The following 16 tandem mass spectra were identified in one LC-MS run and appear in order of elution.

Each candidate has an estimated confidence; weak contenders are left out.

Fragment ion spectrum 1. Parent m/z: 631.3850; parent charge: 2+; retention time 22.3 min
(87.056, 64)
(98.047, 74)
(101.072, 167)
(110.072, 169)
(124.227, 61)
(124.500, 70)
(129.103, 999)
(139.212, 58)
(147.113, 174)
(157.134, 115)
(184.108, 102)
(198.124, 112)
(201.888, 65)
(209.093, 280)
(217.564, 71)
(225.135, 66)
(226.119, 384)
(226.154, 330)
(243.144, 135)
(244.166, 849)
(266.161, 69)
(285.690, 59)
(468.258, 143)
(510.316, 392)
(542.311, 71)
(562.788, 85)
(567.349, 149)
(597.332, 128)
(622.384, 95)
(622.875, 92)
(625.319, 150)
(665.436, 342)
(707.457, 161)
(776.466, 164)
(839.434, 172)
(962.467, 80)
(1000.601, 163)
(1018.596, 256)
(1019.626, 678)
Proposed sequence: NKPKEPPKVPK - strong, 90%
PTMs: none
Measured neutral mass: 1260.755 Da
Residues whose order the peaks leave open: N1-K2, P3-E5, P6-V9
What each peak is: 147.113 (y1), 244.166 (y2), 665.436 (y6), 1019.626 (y9), 510.316 (y9 2+), 243.144 (b2), 597.332 (b5), 1018.596 (b9), 129.103 (y1-H2O), 226.154 (y2-H2O), 776.466 (y7-H2O), 225.135 (b2-H2O), 226.119 (b2-NH3), 1000.601 (b9-H2O), 87.056 (a1), 622.384 (prec-H2O 2+), 622.875 (prec-NH3 2+)

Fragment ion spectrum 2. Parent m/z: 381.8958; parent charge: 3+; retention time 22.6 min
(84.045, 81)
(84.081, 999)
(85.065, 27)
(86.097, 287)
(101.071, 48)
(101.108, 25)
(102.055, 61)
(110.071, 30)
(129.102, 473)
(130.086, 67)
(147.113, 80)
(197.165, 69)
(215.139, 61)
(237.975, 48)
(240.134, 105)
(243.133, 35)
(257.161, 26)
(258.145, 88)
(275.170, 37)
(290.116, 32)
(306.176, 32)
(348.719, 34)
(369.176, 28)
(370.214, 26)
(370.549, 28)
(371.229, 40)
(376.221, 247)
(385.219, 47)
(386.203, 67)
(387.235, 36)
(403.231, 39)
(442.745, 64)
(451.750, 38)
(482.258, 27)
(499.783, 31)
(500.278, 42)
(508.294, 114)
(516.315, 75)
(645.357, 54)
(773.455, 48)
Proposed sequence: KIEKEIQQK - very strong, 99%
PTMs: none
Measured neutral mass: 1142.666 Da
Residues whose order the peaks leave open: none
What each peak is: 147.113 (y1), 275.170 (y2), 403.231 (y3), 516.315 (y4), 645.357 (y5), 773.455 (y6), 387.235 (y6 2+), 451.750 (y7 2+), 508.294 (y8 2+), 371.229 (b3), 129.102 (y1-H2O), 130.086 (y1-NH3), 257.161 (y2-H2O), 258.145 (y2-NH3), 385.219 (y3-H2O), 386.203 (y3-NH3), 442.745 (y7-H2O 2+), 499.783 (y8-NH3 2+), 306.176 (b5-NH3 2+), 101.108 (a1), 376.221 (prec-NH3 3+), 84.045 (imm E-H2O), 84.081 (imm K-NH3), 86.097 (imm L/I), 101.071 (imm Q), 102.055 (imm E)

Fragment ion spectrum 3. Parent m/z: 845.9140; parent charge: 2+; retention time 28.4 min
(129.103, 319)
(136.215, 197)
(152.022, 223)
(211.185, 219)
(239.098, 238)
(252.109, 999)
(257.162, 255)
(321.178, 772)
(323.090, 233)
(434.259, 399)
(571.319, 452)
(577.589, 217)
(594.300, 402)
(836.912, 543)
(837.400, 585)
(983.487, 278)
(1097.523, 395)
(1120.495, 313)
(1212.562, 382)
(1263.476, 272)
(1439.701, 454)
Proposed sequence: HNKVDNPEADHLSSK - very strong, 99%
PTMs: none
Measured neutral mass: 1689.813 Da
Residues whose order the peaks leave open: H1-N2, K3-V4, P7-D10, S13-K15
What each peak is: 321.178 (y3), 434.259 (y4), 571.319 (y5), 983.487 (y9), 1097.523 (y10), 1212.562 (y11), 1439.701 (y13), 252.109 (b2), 594.300 (b5), 1120.495 (b10), 129.103 (y1-H2O), 836.912 (prec-H2O 2+), 837.400 (prec-NH3 2+)

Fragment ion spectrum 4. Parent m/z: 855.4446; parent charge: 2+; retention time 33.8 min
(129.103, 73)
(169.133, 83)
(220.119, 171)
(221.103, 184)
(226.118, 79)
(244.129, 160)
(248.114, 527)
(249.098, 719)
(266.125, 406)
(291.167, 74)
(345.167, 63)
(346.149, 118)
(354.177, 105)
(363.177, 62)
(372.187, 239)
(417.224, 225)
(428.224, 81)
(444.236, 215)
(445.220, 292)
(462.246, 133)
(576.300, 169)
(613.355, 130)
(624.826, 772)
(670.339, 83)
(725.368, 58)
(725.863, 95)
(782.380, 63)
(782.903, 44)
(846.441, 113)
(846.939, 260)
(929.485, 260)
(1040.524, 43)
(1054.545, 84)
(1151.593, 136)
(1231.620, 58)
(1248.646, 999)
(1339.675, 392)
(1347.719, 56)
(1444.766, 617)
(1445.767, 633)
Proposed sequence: QHPVPPPAQNQNQVR - strong, 90%
PTMs: none
Measured neutral mass: 1708.875 Da
Residues whose order the peaks leave open: Q1-H2, P7-R15
What each peak is: 1054.545 (y9), 1151.593 (y10), 576.300 (y10 2+), 1248.646 (y11), 624.826 (y11 2+), 1347.719 (y12), 1444.766 (y13), 266.125 (b2), 363.177 (b3), 462.246 (b4), 1231.620 (y11-NH3), 782.903 (y14-NH3 2+), 248.114 (b2-H2O), 249.098 (b2-NH3), 345.167 (b3-H2O), 346.149 (b3-NH3), 444.236 (b4-H2O), 445.220 (b4-NH3), 846.441 (prec-H2O 2+), 846.939 (prec-NH3 2+), 1445.767 (y13 M+1)

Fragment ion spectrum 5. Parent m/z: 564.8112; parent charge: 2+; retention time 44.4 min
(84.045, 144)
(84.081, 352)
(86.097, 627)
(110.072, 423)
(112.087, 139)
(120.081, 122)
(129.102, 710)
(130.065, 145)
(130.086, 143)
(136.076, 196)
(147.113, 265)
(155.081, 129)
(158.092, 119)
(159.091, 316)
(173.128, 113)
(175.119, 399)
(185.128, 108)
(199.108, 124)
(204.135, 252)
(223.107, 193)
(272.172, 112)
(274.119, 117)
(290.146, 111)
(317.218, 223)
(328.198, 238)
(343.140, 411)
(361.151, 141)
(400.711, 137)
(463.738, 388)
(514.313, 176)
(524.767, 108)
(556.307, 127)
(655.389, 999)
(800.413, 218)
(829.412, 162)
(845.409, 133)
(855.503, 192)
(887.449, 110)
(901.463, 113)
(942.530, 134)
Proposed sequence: WSSIPASKPR - very strong, 99%
PTMs: none
Measured neutral mass: 1127.608 Da
Residues whose order the peaks leave open: P5-K8
What each peak is: 175.119 (y1), 272.172 (y2), 655.389 (y6), 328.198 (y6 2+), 855.503 (y8), 942.530 (y9), 274.119 (b2), 361.151 (b3), 158.092 (y1-NH3), 343.140 (b3-H2O), 84.081 (imm K-NH3), 86.097 (imm L/I), 112.087 (imm R-NH3), 159.091 (imm W)

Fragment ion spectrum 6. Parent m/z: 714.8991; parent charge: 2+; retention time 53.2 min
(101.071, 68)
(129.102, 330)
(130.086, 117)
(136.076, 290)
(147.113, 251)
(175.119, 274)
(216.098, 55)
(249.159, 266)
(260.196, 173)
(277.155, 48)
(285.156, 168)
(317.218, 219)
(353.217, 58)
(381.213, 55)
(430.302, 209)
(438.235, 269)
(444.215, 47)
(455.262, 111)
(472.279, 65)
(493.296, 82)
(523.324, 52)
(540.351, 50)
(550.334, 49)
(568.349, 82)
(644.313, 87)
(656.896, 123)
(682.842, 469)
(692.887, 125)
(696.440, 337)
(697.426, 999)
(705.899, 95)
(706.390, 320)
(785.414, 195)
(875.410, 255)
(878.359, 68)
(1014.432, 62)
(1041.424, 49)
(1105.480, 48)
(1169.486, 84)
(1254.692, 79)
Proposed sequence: TGGVEAVKNELRR - strong, 90%
PTMs: none
Measured neutral mass: 1427.784 Da
Residues whose order the peaks leave open: T1-G3, V4-E5, A6-R12
What each peak is: 175.119 (y1), 493.296 (y8 2+), 216.098 (b3), 444.215 (b5), 1254.692 (b12), 705.899 (prec-H2O 2+), 706.390 (prec-NH3 2+)

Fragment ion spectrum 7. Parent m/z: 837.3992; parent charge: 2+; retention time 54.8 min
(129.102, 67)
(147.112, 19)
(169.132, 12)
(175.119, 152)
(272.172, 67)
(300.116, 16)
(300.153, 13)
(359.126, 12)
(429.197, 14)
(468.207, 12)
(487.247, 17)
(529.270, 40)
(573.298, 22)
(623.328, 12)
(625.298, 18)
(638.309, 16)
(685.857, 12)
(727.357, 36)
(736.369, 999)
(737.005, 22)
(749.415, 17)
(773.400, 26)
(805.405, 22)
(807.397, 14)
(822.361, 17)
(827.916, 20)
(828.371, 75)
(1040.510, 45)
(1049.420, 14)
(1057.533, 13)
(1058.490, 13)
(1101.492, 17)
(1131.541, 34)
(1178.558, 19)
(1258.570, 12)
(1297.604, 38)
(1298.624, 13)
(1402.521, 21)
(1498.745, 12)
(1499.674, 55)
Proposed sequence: SDPVSMPGSSRPVSDR - strong, 90%
PTMs: none
Measured neutral mass: 1672.784 Da
Residues whose order the peaks leave open: S1-D2, S5-M6, P7-R11, P12-V13, S14-D15
What each peak is: 175.119 (y1), 573.298 (y5), 1057.533 (y10), 529.270 (y10 2+), 638.309 (y12 2+), 736.369 (y14 2+), 300.116 (b3), 1101.492 (b11), 1297.604 (b13), 1499.674 (b15), 1040.510 (y10-NH3), 1258.570 (y12-NH3), 727.357 (y14-H2O 2+), 468.207 (b5-H2O)

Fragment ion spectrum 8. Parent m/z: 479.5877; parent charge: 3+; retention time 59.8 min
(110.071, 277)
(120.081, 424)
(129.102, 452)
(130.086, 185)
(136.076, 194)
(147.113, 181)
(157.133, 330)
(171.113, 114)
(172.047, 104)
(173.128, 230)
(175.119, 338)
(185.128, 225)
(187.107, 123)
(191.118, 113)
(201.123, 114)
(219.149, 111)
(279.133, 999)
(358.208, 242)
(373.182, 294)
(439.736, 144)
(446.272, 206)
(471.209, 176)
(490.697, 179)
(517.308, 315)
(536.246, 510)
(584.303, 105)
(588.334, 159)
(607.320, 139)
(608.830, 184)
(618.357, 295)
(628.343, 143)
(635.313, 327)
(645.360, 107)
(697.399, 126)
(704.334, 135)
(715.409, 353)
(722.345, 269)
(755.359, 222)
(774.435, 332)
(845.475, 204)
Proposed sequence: RTDYVSPTASALR - very strong, 99%
PTMs: none
Measured neutral mass: 1435.741 Da
Residues whose order the peaks leave open: R1-D3, S10-L12
What each peak is: 175.119 (y1), 446.272 (y4), 517.308 (y5), 618.357 (y6), 715.409 (y7), 358.208 (y7 2+), 373.182 (b3), 536.246 (b4), 635.313 (b5), 722.345 (b6), 697.399 (y7-H2O), 704.334 (b6-H2O), 607.320 (a5), 136.076 (imm Y)

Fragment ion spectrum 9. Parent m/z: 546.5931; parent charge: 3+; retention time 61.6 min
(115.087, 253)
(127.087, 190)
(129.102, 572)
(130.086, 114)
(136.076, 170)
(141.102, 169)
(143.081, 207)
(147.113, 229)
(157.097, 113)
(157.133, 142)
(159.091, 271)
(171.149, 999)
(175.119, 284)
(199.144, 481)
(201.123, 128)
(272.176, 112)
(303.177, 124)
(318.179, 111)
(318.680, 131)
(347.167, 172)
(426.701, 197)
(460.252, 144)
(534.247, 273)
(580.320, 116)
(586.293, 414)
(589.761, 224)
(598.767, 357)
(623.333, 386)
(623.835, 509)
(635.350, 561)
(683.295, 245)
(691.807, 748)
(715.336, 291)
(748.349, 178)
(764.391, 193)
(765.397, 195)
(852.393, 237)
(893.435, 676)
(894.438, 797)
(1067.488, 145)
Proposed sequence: AAIWESQHEGPEGAR - very strong, 99%
PTMs: none
Measured neutral mass: 1636.757 Da
Residues whose order the peaks leave open: S6-Q7, G10-E12, G13-A14
What each peak is: 175.119 (y1), 303.177 (y3), 586.293 (y6), 715.336 (y7), 852.393 (y8), 426.701 (y8 2+), 1067.488 (y10), 534.247 (y10 2+), 598.767 (y11 2+), 691.807 (y12 2+), 748.349 (y13 2+), 143.081 (b2), 589.761 (y11-H2O 2+), 683.295 (y12-NH3 2+), 115.087 (a2), 159.091 (imm W)

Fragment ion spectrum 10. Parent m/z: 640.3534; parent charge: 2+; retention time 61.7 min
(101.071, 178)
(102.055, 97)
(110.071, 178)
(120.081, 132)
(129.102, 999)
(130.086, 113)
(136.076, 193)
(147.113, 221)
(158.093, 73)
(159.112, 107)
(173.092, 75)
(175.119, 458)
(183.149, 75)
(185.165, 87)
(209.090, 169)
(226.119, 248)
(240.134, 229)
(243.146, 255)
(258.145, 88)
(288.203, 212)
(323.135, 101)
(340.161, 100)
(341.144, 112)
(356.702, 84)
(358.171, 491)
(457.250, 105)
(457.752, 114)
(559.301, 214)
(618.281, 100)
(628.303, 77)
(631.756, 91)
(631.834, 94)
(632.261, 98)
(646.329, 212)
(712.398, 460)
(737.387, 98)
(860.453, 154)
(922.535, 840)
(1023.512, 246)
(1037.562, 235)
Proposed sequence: NKDPIPPELTR - strong, 90%
PTMs: none
Measured neutral mass: 1278.692 Da
Residues whose order the peaks leave open: N1-K2, P4-I5, P6-T10
What each peak is: 175.119 (y1), 712.398 (y6), 356.702 (y6 2+), 922.535 (y8), 1037.562 (y9), 243.146 (b2), 358.171 (b3), 158.093 (y1-NH3), 226.119 (b2-NH3), 340.161 (b3-H2O), 341.144 (b3-NH3), 631.834 (prec-NH3 2+), 102.055 (imm E)

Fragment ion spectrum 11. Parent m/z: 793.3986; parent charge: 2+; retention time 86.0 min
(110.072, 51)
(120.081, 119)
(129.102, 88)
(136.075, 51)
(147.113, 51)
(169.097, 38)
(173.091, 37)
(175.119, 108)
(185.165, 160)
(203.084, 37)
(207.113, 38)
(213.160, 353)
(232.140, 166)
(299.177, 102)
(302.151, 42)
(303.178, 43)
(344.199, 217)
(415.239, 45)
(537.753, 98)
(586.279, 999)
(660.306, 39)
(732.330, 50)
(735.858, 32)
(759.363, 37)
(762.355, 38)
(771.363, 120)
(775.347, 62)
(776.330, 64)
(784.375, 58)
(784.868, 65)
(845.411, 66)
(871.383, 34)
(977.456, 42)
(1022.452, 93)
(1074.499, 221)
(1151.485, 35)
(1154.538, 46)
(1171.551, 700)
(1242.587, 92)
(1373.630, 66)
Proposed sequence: VLMAPPSMVNNEQR - very strong, 99%
PTMs: none
Measured neutral mass: 1584.783 Da
Residues whose order the peaks leave open: V1-L2, P6-V9, N10-E12
What each peak is: 175.119 (y1), 303.178 (y2), 660.306 (y5), 1074.499 (y9), 537.753 (y9 2+), 1171.551 (y10), 586.279 (y10 2+), 1242.587 (y11), 1373.630 (y12), 213.160 (b2), 344.199 (b3), 415.239 (b4), 185.165 (a2), 169.097 (int. AP), 203.084 (int. MA)

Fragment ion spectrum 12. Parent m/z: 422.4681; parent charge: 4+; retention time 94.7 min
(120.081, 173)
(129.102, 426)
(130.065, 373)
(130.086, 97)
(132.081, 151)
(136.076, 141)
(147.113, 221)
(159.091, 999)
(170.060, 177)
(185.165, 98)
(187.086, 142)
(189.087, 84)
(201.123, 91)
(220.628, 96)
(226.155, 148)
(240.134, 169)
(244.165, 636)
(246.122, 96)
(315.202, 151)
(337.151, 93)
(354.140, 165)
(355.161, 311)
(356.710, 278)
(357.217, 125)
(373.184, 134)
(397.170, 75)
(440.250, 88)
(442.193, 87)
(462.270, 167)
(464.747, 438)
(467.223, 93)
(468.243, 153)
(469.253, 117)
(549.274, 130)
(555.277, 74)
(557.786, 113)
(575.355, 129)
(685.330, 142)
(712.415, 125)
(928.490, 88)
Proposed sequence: EKDLSWSEHLFAPK - very strong, 99%
PTMs: none
Measured neutral mass: 1685.843 Da
Residues whose order the peaks leave open: E1-S5, S7-E8
What each peak is: 147.113 (y1), 244.165 (y2), 315.202 (y3), 462.270 (y4), 575.355 (y5), 712.415 (y6), 356.710 (y6 2+), 928.490 (y8), 464.747 (y8 2+), 557.786 (y9 2+), 129.102 (y1-H2O), 130.086 (y1-NH3), 226.155 (y2-H2O), 549.274 (y9-NH3 2+), 240.134 (b2-H2O), 355.161 (b3-H2O), 468.243 (b4-H2O), 555.277 (b5-H2O), 201.123 (int. LS), 354.140 (int. SEH), 467.223 (int. SEHL), 469.253 (int. HLFA), 120.081 (imm F), 159.091 (imm W)

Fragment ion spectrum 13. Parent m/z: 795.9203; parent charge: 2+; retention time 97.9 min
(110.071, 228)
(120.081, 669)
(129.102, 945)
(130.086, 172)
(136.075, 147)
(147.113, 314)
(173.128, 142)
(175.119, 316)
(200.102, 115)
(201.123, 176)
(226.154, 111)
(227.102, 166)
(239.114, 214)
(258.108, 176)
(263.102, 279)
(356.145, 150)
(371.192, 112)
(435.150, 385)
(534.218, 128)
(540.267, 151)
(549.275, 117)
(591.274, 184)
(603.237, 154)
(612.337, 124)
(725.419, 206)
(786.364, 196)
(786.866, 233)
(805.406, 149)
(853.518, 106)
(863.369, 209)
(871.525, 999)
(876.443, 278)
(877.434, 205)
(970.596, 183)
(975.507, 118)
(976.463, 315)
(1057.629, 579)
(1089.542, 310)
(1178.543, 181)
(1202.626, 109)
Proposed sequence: GDFDVSVPKVEGTLK - strong, 90%
PTMs: none
Measured neutral mass: 1589.826 Da
Residues whose order the peaks leave open: G1-D4, P8-L14
What each peak is: 147.113 (y1), 871.525 (y8), 970.596 (y9), 1057.629 (y10), 435.150 (b4), 534.218 (b5), 129.102 (y1-H2O), 130.086 (y1-NH3), 853.518 (y8-H2O), 603.237 (b6-H2O), 612.337 (int. PKVEGT), 120.081 (imm F)
Probably mixed in: TSSLLILTENENEK/2 at m/z 795.92, with 863.369 (y7), 976.463 (y8), 1089.542 (y9), 1202.626 (y10)

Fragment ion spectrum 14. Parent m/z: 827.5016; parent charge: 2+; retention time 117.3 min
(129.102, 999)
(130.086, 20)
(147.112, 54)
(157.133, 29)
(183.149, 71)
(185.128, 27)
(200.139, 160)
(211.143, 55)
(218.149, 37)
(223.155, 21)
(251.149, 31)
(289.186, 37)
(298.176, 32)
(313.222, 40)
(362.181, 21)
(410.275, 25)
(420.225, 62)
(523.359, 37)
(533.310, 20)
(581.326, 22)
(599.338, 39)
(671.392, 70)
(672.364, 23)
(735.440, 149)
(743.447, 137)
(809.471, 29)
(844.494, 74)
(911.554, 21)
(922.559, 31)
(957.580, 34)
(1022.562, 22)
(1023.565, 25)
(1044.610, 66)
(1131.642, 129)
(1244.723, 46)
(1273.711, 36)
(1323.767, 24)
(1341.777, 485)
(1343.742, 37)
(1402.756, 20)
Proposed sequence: LAKPLSSLTPLIMAAK - very strong, 99%
PTMs: none
Measured neutral mass: 1652.989 Da
Residues whose order the peaks leave open: L1-A2, P10-L11
What each peak is: 147.112 (y1), 218.149 (y2), 289.186 (y3), 420.225 (y4), 533.310 (y5), 743.447 (y7), 844.494 (y8), 957.580 (y9), 1044.610 (y10), 1131.642 (y11), 1244.723 (y12), 1341.777 (y13), 671.392 (y13 2+), 735.440 (y14 2+), 185.128 (b2), 313.222 (b3), 410.275 (b4), 523.359 (b5), 911.554 (b9), 129.102 (y1-H2O), 130.086 (y1-NH3), 200.139 (y2-H2O), 1323.767 (y13-H2O), 157.133 (a2), 183.149 (int. PL-CO), 211.143 (int. PL), 298.176 (int. PLS), 599.338 (int. PLSSLT)

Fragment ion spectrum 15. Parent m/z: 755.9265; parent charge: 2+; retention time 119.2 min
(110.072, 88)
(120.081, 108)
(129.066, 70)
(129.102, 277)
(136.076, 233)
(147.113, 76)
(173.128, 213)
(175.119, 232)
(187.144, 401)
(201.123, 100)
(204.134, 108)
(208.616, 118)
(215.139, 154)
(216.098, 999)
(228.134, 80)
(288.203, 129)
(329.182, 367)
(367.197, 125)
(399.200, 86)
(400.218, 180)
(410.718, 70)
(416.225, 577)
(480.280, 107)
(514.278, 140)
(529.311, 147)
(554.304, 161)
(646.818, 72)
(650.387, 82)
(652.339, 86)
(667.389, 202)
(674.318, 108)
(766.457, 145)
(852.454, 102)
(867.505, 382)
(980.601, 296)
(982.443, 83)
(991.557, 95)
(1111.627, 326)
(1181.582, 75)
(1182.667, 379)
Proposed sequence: TNIAMLTVLHEIR - very strong, 99%
PTMs: none
Measured neutral mass: 1509.838 Da
Residues whose order the peaks leave open: T1-N2, M5-L6, H10-E11
What each peak is: 175.119 (y1), 288.203 (y2), 554.304 (y4), 667.389 (y5), 766.457 (y6), 867.505 (y7), 1111.627 (y9), 1182.667 (y10), 216.098 (b2), 329.182 (b3), 400.218 (b4), 173.128 (int. TV-CO), 187.144 (int. LT-CO), 201.123 (int. TV), 215.139 (int. LT), 228.134 (int. NI), 110.072 (imm H)

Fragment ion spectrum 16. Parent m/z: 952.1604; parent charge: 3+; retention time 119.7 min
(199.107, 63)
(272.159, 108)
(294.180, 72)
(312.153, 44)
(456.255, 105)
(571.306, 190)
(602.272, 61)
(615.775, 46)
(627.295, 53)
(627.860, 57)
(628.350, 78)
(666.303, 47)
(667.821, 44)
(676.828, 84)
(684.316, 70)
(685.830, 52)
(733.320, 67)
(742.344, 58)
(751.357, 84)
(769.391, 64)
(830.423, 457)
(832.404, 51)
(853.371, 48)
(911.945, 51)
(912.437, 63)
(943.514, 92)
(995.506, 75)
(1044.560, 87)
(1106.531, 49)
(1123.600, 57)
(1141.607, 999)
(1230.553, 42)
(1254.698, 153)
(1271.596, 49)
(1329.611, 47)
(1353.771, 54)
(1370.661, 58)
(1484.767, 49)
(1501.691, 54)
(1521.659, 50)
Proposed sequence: VATPVDWKDGDSVMVLPTIPEEEAKK - strong, 90%
PTMs: none
Measured neutral mass: 2853.459 Da
Residues whose order the peaks leave open: V1-T3, P4-W7, K8-S12, P20-K26
What each peak is: 830.423 (y7), 943.514 (y8), 1044.560 (y9), 1141.607 (y10), 571.306 (y10 2+), 1254.698 (y11), 627.860 (y11 2+), 1353.771 (y12), 272.159 (b3), 769.391 (b7), 1271.596 (b12), 1370.661 (b13), 685.830 (b13 2+), 1501.691 (b14), 751.357 (b14 2+), 1123.600 (y10-H2O), 627.295 (b12-H2O 2+), 676.828 (b13-H2O 2+), 742.344 (b14-H2O 2+), 199.107 (int. TP), 684.316 (int. PEEEAK)

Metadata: The study covers Homo sapiens and Mus musculus. Proteolytic enzyme: trypsin. MS/MS acquired on Q Exactive.